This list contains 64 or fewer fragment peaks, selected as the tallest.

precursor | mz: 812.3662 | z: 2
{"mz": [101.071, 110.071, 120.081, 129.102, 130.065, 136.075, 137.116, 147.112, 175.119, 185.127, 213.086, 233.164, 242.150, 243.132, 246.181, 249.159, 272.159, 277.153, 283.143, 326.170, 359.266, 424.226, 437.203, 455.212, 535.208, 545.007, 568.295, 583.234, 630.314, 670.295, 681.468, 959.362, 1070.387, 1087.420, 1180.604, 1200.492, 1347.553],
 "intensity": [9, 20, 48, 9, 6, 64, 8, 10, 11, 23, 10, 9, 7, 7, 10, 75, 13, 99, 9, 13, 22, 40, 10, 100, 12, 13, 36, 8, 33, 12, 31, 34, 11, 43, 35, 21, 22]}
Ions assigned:
b2	277.15
a2	249.16
imm(Y)	136.08
imm(F)	120.08
y8	1087.42
b3	424.23
y7	959.36
y1	185.13
y9	1200.49
imm(H)	110.07
y2	272.16
y5	670.30
y8-H2O++	535.21
y8-NH3	1070.39
imm(Q)	101.07
int(LQ)	242.15
Top candidate: LYFLQC[Carbamidomethyl]ETC[Carbamidomethyl]HSR[Label:13C(6)15N(4)]
Match confidence: very strong
Elemental formula: C63[13C]6H104N16[15N]4O21S2
Calculated monoisotopic mass: 1622.7209 Da
Intensity explained: 56%
Source protein: Eukaryotic translation initiation factor 2 subunit 2 (EIF2S2, P20042)
Location: 297-308
Organism: Homo sapiens
Order not fixed by the main ion series: L1-Y2, C6-E7, T8-H10

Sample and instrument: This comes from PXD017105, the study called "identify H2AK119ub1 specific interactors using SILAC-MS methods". Species of origin: Homo sapiens. The sample: strain: HEK293T; material: nuclear extract pull-down; extract: mononucleosome pull-down, in-gel digest; bait: H2AK119ub1 mononucleosome and unmodified H2A mononucleosome mixed. Digestion protease: trypsin. Instrument: Q Exactive; fragmentation: HCD.